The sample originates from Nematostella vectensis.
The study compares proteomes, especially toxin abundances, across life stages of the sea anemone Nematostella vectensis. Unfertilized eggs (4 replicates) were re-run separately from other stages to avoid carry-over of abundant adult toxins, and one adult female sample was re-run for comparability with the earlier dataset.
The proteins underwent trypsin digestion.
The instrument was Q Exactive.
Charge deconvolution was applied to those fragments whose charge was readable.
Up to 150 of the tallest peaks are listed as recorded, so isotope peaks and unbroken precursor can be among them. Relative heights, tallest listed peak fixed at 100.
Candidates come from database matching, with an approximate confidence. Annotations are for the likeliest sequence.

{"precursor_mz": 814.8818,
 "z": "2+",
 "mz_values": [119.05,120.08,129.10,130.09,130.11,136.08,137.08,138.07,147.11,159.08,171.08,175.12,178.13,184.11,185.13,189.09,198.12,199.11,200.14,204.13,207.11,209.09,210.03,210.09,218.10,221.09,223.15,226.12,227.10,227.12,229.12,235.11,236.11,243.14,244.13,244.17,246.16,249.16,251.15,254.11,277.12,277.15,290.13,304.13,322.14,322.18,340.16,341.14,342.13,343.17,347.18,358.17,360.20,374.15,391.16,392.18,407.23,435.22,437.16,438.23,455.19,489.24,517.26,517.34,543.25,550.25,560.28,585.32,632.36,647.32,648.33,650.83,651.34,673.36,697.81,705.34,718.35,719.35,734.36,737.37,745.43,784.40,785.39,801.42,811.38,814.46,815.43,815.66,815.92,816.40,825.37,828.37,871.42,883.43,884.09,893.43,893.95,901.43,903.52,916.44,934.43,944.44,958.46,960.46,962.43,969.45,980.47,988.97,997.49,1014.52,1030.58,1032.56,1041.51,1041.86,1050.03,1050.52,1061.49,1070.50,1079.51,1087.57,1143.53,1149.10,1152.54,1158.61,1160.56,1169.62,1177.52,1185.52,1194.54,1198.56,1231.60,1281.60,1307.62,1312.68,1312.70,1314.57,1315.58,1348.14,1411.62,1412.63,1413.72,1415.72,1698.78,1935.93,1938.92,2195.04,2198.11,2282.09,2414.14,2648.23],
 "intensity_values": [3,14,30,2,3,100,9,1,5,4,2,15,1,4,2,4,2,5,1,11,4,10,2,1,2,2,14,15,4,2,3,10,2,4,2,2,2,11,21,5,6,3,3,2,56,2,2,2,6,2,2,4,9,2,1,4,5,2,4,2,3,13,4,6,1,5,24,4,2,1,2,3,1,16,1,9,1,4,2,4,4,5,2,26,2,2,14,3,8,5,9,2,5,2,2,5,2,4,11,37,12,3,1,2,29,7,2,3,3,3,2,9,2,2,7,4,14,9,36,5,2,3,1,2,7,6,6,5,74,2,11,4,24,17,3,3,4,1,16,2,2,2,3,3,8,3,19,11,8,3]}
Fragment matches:
175.12 y1
246.16 y2
360.20 y3
489.24 y4
560.28 y5
673.36 y6
801.42 y7
916.44 y8
1079.51 y9
1194.54 y10
1307.62 y11
159.08 b2
322.14 b3
435.22 b4
550.25 b5
343.17 y3-NH3
543.25 y5-NH3
784.40 y7-NH3
1061.49 y9-H2O
1177.52 y10-NH3
304.13 b3-H2O
407.23 a4
185.13 int LA
221.09 int GY
229.12 int ID
249.16 int YI-CO
277.15 int YI
392.18 int YID
136.08 immonium Y
137.08 immonium Y M+1
Proposed peptide: TGYIDYDQLAENAR
Certainty: very high, 99%
PTMs: none
Formula: C70H105N19O26
Mass error: +0.8 ppm
Cleavages seen: 12 of 13
From protein: Serine hydroxymethyltransferase (NEMVEDRAFT_v1g129467, A7SS63)
Protein positions: 168-181
Protein's organism: Nematostella vectensis
Peptide ends: one end was not made by the enzyme
Stretches of unproven order: T1-G2